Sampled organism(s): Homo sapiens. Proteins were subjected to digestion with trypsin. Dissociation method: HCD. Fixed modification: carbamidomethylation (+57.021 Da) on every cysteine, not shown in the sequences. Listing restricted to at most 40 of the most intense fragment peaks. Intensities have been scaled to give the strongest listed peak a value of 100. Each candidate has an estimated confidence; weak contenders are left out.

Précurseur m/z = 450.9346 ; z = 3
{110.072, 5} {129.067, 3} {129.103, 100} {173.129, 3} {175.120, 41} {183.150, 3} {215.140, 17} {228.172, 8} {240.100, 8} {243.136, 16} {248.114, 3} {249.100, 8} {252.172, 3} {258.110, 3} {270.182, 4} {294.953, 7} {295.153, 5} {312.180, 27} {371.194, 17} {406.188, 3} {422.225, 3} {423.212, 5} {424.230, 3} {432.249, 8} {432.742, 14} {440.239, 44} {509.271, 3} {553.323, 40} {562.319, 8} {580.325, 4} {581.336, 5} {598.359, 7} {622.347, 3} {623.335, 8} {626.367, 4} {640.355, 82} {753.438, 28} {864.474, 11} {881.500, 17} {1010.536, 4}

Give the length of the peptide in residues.
11 residues long.

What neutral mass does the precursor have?
The neutral mass is 1349.782 Da, from (m/z − 1.00728) × 3.

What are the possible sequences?
VKLEQLSLQHR - confident, 99%

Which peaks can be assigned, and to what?
175.120 [y1] | 312.180 [y2] | 440.239 [y3] | 553.323 [y4] | 640.355 [y5] | 753.438 [y6] | 881.500 [y7] | 1010.536 [y8] | 562.319 [y9(2+)] | 626.367 [y10(2+)] | 228.172 [b2] | 598.359 [b5] | 295.153 [y2-17] | 422.225 [y3-18] | 423.212 [y3-17] | 622.347 [y5-18] | 623.335 [y5-17] | 864.474 [y7-17] | 432.249 [y7-18(2+)] | 432.742 [y7-17(2+)] | 581.336 [b5-17] | 580.325 [b10-17(2+)] | 215.140 [LE-28 internal] | 240.100 [EQ-18 internal] | 243.136 [LE internal] | 258.110 [EQ internal] | 371.194 [LEQ internal] | 110.072 [imm H]

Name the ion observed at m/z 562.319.
The ion y9(2+) accounts for m/z 562.319: the last 9 residues (LEQLSLQHR), charge 2+.